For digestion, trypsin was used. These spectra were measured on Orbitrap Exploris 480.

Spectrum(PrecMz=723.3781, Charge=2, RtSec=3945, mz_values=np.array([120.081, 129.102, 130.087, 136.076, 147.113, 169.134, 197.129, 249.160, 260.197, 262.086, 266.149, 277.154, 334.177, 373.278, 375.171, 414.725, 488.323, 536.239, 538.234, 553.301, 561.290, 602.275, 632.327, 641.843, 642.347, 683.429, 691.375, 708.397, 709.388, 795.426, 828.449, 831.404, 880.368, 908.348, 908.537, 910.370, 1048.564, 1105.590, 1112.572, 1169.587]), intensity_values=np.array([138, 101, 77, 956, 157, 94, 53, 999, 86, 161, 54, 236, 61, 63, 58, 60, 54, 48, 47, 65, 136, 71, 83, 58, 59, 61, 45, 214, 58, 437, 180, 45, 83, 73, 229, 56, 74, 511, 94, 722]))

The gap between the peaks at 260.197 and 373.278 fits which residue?
Spacing 113.081 -> leucine or isoleucine (L/I), residue mass 113.084.

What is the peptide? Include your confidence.
YLGGM(ox)LSGYDLLK, probability 0.90

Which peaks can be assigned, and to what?
y(1)-H2O at 129.102 | y(1)-NH3 at 130.087 | imm Y at 136.076 | y(1) at 147.113 | a(2) at 249.160 | y(2) at 260.197 | internal GGM(ox) at 262.086 | b(2) at 277.154 | b(3) at 334.177 | y(3) at 373.278 | internal LGGM(ox) at 375.171 | b(5) at 538.234 | y(12)(2+) at 641.843 | y(12)(2+) 13C at 642.347 | y(6)-NH3 at 691.375 | y(6) at 708.397 | y(7) at 795.426 | y(10)-CH4SO at 1048.564 | y(11)-CH4SO at 1105.590 | y(10) at 1112.572 | y(11) at 1169.587

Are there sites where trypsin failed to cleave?
Count: 0.

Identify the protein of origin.
Mannosyl-oligosaccharide alpha-1,2-mannosidase 1B (mns1B, Q2ULB2, Aspergillus oryzae), residues 127 to 139.

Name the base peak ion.
The ion a(2) accounts for m/z 249.160: the first 2 residues (YL), charge 1+, minus CO.

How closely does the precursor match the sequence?
With a calculated m/z of 723.3709, the error comes to +10.0 ppm.